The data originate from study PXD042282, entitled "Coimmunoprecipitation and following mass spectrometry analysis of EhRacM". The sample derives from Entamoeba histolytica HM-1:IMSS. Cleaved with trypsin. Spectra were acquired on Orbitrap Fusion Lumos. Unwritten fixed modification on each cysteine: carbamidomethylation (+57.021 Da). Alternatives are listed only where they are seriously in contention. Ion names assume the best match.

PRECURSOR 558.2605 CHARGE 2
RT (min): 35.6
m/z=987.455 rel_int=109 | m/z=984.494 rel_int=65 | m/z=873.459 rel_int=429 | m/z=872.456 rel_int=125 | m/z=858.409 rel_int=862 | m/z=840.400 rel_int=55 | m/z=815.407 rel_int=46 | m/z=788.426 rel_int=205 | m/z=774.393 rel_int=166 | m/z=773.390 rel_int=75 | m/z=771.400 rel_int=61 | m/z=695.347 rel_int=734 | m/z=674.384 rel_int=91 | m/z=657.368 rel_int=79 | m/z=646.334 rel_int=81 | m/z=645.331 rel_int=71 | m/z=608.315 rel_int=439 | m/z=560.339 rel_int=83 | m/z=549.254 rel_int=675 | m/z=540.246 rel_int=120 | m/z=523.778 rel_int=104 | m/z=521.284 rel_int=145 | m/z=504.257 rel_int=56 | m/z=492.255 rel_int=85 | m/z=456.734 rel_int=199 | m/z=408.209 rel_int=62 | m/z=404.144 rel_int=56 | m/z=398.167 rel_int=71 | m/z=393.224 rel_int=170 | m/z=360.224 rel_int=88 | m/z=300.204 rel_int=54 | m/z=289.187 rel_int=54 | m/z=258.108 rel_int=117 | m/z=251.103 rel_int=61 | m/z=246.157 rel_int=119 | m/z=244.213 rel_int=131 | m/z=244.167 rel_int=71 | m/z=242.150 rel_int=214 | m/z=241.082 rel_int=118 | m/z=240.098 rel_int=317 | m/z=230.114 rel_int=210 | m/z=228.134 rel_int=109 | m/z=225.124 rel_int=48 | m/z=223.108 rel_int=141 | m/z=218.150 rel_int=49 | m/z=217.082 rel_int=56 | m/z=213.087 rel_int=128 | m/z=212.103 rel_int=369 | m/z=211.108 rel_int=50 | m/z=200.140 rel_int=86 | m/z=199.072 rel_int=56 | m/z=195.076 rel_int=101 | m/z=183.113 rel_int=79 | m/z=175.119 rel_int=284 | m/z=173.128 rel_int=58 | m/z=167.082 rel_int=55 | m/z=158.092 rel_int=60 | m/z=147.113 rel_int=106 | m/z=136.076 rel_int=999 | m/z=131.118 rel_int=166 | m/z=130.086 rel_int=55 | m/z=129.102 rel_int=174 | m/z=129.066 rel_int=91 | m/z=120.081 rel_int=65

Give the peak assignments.
175.119 = y1 +R | 246.157 = y2 +A | 393.224 = y3 +F | 521.284 = y4 +Q | 608.315 = y5 +S | 695.347 = y6 +S | 858.409 = y7 +Y | 987.455 = y8 +E | 258.108 = b2 +QE | 158.092 = y1-17 | 504.257 = y4-17 | 840.400 = y7-18 | 240.098 = b2-18 | 241.082 = b2-17 | 404.144 = b3-17 | 230.114 = a2 | 549.254 = precursor-18^2 | 223.108 = int(YS-28) | 251.103 = int(YS) | 120.081 = Imm-F | 136.076 = Imm-Y

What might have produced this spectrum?
- QEYSSQFAR (confidence 0.99)

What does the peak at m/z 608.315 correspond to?
Ion y5 is the peak at m/z 608.315: the last 5 residues (SQFAR), charge 1+.

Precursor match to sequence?
+1.9 ppm, based on a calculated m/z of 558.2594.

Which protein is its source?
Rap/Ran GTPase-activating protein, putative (EHI_152690, C4LSV3), residues 140 to 148 (other genes whose proteins hold it: 1).

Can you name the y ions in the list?
y1, y2, y3, y4, y5, y6, y7 and y8.